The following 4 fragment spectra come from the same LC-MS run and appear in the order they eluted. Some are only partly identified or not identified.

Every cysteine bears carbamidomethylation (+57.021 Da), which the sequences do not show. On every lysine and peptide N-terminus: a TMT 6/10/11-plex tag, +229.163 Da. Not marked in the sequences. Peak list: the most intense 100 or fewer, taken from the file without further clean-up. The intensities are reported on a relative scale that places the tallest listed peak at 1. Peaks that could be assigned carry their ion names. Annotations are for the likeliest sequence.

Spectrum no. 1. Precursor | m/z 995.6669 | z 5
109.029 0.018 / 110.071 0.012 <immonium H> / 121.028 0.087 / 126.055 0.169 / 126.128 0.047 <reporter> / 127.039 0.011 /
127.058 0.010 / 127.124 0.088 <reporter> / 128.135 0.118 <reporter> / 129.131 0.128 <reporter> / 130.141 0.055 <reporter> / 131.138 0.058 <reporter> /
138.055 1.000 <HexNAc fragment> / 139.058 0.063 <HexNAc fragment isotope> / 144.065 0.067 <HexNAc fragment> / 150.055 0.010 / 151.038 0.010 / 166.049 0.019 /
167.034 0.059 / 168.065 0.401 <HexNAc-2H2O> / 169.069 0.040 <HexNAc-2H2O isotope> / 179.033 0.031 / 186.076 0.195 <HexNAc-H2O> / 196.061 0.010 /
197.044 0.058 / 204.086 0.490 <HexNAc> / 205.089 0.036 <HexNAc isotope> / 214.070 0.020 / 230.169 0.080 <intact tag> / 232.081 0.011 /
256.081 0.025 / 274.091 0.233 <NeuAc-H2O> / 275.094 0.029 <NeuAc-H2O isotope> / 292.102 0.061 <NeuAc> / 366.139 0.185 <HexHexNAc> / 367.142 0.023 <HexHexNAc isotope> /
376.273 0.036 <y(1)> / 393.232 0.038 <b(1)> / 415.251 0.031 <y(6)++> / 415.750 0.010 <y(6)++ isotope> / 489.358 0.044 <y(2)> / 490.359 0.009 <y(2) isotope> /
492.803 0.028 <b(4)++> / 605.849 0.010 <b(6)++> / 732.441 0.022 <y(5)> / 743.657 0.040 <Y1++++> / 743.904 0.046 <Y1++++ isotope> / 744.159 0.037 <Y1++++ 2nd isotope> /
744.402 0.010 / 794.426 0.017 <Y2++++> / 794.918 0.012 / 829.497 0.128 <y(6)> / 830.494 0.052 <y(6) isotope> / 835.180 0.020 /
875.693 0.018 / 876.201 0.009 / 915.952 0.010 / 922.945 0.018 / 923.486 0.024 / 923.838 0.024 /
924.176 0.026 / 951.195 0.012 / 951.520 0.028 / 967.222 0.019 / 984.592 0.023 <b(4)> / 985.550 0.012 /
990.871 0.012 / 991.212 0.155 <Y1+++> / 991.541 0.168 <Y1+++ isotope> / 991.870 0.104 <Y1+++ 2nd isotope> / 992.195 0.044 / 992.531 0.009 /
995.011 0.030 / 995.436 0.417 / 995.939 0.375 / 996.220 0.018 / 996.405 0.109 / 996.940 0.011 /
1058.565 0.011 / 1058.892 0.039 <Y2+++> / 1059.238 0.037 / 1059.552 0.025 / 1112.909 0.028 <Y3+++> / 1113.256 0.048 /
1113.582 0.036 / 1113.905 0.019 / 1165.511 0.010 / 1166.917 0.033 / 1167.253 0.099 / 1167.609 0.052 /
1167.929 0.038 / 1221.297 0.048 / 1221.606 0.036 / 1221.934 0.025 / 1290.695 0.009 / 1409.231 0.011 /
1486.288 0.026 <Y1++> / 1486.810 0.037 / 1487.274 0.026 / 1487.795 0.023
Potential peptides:
#1 YPHKPEIN[+2204.7724]YTTHPGADLK selected as M+1 (0.90)
Stretches of unproven order: P2-K4, P5-E6, I7-H12, G14-D16

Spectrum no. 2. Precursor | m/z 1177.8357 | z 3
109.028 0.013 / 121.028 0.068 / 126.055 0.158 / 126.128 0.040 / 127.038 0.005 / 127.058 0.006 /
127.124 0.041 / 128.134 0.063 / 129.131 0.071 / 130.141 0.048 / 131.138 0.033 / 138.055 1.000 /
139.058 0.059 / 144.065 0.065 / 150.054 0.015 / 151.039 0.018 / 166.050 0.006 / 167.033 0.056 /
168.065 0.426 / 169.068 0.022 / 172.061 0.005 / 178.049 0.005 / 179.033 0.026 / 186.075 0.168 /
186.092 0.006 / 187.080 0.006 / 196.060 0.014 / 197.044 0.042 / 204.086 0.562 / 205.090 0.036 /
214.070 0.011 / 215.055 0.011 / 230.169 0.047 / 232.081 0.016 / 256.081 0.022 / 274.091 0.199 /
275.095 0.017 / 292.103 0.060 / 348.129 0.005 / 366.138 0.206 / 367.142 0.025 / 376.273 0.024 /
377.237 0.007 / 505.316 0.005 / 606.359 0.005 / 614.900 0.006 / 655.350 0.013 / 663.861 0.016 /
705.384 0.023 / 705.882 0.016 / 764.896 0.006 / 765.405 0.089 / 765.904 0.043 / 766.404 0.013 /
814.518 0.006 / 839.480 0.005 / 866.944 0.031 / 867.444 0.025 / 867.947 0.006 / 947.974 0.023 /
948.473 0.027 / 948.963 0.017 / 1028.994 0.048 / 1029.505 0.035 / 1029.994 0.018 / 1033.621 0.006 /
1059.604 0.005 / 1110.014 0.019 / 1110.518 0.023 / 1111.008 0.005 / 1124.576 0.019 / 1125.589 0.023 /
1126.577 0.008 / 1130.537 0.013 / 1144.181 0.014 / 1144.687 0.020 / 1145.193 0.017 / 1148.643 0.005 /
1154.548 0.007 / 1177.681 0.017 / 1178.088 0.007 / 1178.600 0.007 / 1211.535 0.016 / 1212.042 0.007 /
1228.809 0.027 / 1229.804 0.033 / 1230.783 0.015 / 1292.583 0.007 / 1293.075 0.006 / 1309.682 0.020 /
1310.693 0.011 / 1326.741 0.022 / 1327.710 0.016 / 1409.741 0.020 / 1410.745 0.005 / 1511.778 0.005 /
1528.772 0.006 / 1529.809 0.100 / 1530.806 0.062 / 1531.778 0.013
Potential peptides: none found

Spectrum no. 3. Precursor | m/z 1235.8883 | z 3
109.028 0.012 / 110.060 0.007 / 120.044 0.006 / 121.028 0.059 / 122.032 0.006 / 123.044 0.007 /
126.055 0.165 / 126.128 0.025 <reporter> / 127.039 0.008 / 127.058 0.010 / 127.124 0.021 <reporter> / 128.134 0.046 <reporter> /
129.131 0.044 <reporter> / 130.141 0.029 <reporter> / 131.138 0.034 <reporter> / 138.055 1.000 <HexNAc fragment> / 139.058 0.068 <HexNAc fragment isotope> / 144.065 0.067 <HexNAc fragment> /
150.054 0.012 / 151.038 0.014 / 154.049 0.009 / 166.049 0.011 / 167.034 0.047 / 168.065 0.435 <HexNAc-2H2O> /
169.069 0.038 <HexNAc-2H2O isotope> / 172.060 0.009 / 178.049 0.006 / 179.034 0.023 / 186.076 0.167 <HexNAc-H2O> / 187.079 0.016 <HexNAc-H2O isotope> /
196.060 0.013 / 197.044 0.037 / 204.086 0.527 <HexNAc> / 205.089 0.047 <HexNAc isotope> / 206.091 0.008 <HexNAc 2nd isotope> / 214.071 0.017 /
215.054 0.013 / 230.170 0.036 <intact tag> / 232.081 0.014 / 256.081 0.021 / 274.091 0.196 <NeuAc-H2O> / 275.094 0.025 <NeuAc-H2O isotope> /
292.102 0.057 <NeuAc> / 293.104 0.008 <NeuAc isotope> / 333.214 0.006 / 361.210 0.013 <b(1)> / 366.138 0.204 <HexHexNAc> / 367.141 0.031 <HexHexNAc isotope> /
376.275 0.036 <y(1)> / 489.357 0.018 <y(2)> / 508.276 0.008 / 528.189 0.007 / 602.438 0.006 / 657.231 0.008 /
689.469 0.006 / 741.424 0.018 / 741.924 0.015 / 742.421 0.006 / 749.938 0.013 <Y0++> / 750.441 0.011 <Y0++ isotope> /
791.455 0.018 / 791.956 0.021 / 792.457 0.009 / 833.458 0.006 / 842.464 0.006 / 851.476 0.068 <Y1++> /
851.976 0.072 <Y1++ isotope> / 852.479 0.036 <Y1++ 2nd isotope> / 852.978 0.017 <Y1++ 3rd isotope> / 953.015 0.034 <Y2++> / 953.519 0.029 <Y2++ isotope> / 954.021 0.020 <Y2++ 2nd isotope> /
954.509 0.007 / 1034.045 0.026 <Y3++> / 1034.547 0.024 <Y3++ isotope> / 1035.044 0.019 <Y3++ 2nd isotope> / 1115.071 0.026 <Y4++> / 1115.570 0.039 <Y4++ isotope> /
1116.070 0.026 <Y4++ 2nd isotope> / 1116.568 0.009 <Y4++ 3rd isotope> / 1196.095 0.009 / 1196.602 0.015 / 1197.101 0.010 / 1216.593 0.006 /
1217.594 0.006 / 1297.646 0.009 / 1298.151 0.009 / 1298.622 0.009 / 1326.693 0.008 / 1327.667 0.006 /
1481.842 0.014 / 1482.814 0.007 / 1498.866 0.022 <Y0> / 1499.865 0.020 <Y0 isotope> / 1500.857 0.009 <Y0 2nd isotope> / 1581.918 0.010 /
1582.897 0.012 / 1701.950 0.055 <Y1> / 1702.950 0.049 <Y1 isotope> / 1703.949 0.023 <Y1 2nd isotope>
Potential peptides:
#1 MFN[+2204.7724]TSSLLK selected as M+2 (0.90)
Stretches of unproven order: F2-L7

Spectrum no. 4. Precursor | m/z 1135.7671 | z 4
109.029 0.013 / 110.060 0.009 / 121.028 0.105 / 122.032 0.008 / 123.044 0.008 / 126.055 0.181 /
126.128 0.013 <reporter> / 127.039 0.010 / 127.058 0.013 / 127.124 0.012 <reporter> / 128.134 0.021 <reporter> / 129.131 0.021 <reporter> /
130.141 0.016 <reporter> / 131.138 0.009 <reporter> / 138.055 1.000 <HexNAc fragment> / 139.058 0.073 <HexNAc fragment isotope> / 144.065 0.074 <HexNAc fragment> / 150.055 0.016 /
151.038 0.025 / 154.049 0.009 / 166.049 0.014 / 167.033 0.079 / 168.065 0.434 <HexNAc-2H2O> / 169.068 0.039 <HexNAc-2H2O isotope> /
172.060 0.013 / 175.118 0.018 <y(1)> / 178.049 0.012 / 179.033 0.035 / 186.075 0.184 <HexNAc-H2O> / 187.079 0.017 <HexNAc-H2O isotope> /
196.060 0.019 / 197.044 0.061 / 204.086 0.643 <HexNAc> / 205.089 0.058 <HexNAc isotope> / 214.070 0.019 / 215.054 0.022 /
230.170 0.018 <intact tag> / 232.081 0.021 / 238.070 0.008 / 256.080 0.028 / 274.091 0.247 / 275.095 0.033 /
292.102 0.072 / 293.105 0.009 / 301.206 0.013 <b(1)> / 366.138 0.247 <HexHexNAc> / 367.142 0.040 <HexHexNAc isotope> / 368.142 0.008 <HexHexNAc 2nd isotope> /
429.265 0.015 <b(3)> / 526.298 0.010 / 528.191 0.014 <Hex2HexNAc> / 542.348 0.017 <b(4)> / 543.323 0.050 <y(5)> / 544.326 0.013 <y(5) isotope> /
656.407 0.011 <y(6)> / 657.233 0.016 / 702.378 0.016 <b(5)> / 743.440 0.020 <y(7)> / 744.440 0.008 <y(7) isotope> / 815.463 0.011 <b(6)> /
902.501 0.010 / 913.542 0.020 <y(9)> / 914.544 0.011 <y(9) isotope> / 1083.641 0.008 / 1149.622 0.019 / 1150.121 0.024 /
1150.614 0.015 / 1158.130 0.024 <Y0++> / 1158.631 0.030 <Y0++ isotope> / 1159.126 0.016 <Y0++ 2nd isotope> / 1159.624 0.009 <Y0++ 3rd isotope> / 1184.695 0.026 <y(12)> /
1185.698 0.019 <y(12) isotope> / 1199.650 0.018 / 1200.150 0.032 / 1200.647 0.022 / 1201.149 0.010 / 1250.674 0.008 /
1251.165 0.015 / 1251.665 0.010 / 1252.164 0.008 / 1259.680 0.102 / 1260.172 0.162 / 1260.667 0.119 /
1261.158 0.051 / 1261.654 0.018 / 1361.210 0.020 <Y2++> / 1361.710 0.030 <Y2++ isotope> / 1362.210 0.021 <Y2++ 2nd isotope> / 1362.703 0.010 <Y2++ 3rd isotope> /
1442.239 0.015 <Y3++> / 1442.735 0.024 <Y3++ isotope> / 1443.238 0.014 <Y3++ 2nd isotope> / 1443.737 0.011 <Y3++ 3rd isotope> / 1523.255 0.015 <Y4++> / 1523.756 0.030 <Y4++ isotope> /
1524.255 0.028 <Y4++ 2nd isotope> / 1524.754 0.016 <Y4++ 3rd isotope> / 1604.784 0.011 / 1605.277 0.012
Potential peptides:
#1 AGALCLSNDTGLGLSLPASLR with an N-glycan of about 2223 Da, composition not settled, taking the precursor as the M+2 isotope peak (0.90)

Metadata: The analysed material came from Felis catus. Proteins were subjected to digestion with trypsin. The experiment used Q Exactive as its mass spectrometer.